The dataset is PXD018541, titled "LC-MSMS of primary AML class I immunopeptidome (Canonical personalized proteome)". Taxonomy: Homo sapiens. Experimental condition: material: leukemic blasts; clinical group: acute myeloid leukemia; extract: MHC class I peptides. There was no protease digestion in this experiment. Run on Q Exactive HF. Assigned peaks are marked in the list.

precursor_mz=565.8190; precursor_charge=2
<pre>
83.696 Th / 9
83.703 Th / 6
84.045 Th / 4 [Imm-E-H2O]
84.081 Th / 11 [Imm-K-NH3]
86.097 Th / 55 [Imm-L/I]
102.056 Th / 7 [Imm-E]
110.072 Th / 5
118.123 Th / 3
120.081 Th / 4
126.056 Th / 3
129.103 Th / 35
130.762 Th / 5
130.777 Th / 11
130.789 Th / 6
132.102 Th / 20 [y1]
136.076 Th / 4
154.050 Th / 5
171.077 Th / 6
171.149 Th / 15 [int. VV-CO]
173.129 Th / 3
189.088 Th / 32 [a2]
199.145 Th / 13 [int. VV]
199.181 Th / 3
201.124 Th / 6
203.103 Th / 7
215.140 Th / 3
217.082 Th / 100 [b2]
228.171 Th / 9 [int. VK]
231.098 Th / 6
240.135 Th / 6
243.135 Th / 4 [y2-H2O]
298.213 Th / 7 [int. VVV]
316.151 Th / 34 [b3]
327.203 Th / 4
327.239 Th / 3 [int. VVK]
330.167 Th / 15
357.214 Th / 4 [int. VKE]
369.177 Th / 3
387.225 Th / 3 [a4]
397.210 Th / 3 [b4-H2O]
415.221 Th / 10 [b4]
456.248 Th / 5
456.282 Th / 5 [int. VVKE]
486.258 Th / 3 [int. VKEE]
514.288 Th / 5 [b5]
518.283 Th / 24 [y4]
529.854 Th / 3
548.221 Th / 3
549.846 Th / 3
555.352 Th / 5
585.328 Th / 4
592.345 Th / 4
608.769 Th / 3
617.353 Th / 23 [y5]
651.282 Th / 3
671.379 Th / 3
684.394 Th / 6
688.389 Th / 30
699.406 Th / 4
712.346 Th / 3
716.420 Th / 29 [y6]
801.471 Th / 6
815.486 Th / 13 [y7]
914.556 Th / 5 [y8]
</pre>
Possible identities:
1. SEVVVVKEEL 0.99
Modifications: none | Mass error: +0.3 ppm | Protein match: S1 RNA-binding domain-containing protein 1 (SRBD1, Q8N5C6) | Residues: 78-87 | Residues whose order the peaks leave open: S1-E2, K7-E9